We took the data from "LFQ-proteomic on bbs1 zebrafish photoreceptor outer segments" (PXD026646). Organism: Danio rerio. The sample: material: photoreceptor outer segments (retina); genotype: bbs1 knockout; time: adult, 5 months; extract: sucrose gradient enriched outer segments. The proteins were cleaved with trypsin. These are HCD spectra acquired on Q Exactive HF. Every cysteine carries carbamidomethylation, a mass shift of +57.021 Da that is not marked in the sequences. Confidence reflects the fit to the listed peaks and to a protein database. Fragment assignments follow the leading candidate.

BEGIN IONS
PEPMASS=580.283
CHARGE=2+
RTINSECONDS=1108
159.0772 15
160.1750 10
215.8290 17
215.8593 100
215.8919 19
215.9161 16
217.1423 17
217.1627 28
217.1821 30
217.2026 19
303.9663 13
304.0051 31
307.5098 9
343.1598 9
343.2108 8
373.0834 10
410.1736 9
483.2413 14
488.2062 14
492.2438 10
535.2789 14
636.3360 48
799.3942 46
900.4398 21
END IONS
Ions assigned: 535.2789 [y5] | 636.3360 [y6 +T] | 799.3942 [y7 +Y] | 900.4398 [y8 +T] | 159.0772 [b2 +TG] | 492.2438 [y9-H2O 2+] | 343.1598 [b4-H2O]
Match: TGTTYTSTTAR
ID confidence: 99%
Chemical formula: C47H78N14O20
Calculated mass: 1158.5517 Da
Share of listed intensity explained: 31%
Protein match: Host cell factor 1 (hcfc1b, A0A8M9PQY4)
Species: Danio rerio